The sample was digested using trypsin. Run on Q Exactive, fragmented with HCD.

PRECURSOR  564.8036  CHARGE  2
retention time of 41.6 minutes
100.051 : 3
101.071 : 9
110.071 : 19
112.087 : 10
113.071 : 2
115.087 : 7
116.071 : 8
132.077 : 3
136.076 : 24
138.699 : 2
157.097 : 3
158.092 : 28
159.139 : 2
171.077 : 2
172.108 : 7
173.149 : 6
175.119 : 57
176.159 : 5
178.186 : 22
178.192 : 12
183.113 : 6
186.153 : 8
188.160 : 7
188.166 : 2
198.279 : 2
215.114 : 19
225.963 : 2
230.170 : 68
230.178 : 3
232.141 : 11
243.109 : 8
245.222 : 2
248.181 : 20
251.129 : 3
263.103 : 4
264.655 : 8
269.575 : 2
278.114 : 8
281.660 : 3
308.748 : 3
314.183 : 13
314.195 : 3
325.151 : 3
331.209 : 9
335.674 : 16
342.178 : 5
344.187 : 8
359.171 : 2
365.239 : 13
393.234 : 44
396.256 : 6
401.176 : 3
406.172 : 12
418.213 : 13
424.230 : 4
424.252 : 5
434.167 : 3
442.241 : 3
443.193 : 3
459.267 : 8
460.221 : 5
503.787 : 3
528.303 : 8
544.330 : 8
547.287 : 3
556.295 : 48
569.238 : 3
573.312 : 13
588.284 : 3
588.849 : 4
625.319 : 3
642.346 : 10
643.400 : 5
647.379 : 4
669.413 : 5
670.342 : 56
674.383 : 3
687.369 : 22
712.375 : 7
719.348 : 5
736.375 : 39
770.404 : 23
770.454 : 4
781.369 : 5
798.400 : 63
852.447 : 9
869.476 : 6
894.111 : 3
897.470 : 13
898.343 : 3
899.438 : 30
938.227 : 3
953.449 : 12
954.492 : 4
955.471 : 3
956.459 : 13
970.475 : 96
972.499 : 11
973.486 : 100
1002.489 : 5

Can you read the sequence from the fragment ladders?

The precursor, m/z 564.8036 with charge state 2+, has neutral mass 1127.593 Da.

y-ion series, C-terminus onward, starting at 19.018 (water plus a proton):
y1 175.119: +156.101 = R
y2 232.141: +57.022 = G
y3 331.209: +99.068 = V
y4 459.267: +128.058 = Q
y5 573.312: +114.045 = N
y6 736.375: +163.063 = Y
MH+ exceeds the last y ion by 392.22, corresponding to Y with the terminal +229.16

b series, read from the N-terminus, beginning at a proton (1.007):
b1 393.234: +392.227 = Y with the terminal +229.16
b2 556.295: +163.061 = Y
b3 670.342: +114.047 = N
b4 798.400: +128.058 = Q
b5 897.470: +99.070 = V
b6 954.492: +57.022 = G
What remains between the final b ion and the whole peptide (MH+, less water)? 156.10 = R

The peptide matched here is [TMT6plex]-YYNQVGR; its mass is calculated as 1127.593 Da.

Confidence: firm
Assigned peaks:
230.170,cleaved tag
798.400,b4
175.119,y1
670.342,b3
556.295,b2
393.234,b1
736.375,y6
158.092,y1-NH3
136.076,imm. Y
770.404,a4
215.114,y2-NH3
314.183,y3-NH3
365.239,a1
897.470,b5
573.312,y5
406.172,int(YNQ)
232.141,y2
112.087,imm. R-NH3
642.346,a3
331.209,y3
101.071,imm. Q
528.303,a2
459.267,y4
869.476,a5
719.348,y6-NH3
342.178,int(NQV)
781.369,b4-NH3
954.492,b6
442.241,y4-NH3